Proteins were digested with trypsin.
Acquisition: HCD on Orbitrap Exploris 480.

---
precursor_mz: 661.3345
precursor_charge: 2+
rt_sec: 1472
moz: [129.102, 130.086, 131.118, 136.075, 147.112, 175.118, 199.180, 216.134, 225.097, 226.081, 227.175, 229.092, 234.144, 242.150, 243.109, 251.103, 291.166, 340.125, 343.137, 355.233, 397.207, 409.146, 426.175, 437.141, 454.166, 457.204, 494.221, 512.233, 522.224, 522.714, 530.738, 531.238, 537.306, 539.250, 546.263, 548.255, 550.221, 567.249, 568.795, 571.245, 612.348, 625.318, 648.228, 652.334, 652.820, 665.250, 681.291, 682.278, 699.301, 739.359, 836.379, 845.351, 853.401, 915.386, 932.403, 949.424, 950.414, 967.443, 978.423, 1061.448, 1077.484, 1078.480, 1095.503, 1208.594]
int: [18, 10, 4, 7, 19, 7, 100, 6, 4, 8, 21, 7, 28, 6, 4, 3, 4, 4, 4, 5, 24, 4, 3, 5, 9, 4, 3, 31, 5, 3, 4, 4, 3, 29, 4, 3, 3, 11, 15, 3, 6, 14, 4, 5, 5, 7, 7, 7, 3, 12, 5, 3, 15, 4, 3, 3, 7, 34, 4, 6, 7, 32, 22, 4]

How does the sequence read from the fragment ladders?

Neutral mass 1320.654 Da (precursor m/z 661.3345, 2+).

Take water plus a proton (19.018) as the start and read the y series from the C-terminus:
y1 147.112: +128.094 = K
y2 234.144: +87.032 = S
y3 397.207: +163.063 = Y
y4 512.233: +115.026 = D
y5 625.318: +113.085 = L/I
y6 739.359: +114.041 = N
y7 853.401: +114.042 = N
y8 967.443: +114.042 = N
y9 1095.503: +128.060 = Q
y10 1208.594: +113.091 = L/I
From the final y ion to the whole peptide (MH+): 113.07 = L/I

b series (read from the N-terminus; start 1.007, a proton):
b2 227.175: +226.168 = possibly L/I + L/I
b3 355.233: +128.058 = Q

So the match is LIQNNNLDYSK, and its mass works out to 1320.667 Da. The mass differences alone cannot distinguish L from I.

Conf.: 90%
Peak assignments: 129.10 y1-H2O+; 130.09 y1-NH3+; 136.08 imm(Y); 147.11 y1+; 199.18 a2+; 216.13 y2-H2O+; 227.18 b2+; 229.09 NN internal; 234.14 y2+; 242.15 IQ internal; 243.11 QN internal; 251.10 YS internal; 343.14 NNN internal; 355.23 b3+; 397.21 y3+; 457.20 NNLD internal; 494.22 y4-H2O+; 512.23 y4+; 539.25 y9-H2O++; 548.26 y9++; 625.32 y5+; 652.33 prec-H2O++; 652.82 prec-NH3++; 739.36 y6+; 836.38 y7-NH3+; 853.40 y7+; 950.41 y8-NH3+; 967.44 y8+; 1077.48 y9-H2O+; 1078.48 y9-NH3+; 1095.50 y9+; 1208.59 y10+